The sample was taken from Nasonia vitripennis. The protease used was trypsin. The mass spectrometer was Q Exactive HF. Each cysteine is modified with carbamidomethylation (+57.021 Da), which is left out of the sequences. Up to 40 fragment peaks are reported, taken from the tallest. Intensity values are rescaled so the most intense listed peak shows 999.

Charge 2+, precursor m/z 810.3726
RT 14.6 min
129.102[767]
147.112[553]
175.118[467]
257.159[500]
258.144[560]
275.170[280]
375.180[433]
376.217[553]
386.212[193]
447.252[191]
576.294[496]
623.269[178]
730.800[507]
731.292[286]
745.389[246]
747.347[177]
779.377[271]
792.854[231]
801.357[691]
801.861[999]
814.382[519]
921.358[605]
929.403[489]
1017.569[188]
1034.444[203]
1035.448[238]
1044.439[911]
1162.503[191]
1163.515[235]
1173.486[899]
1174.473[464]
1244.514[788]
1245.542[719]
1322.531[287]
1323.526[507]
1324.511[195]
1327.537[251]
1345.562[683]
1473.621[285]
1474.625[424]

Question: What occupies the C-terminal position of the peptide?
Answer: K, that is, lysine.

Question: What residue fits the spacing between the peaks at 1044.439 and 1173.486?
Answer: The gap amounts to 129.047; the matching residue is glutamate (E) at residue mass 129.043.

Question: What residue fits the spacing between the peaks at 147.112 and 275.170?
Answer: A difference of 128.058 is observed; it matches glutamine (Q), residue mass 128.059.

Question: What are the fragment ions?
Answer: 147.112 y1 +K, 275.170 y2 +Q, 376.217 y3 +T, 447.252 y4 +A, 576.294 y5 +E, 1245.542 y11, 623.269 y11²⁺, 375.180 b3 +MSR, 814.382 b7, 929.403 b8 +D, 1044.439 b9 +D, 1173.486 b10 +E, 1244.514 b11 +A, 1345.562 b12 +T, 1473.621 b13 +Q, 129.102 y1-H2O, 257.159 y2-H2O, 258.144 y2-NH3, 1327.537 b12-H2O, 801.357 p-H2O²⁺, 801.861 p-NH3²⁺, 1474.625 b13 M+1

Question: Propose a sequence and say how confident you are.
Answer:
* MSRPVQDDDEATQK	99%
Probable second peptide in the scan: GTHCQICTNCPNR, charge 2, m/z 809.34; its peaks: 175.118 y1, 386.212 y3, 921.358 y7, 1034.444 y8, 1162.503 y9, 1322.531 y10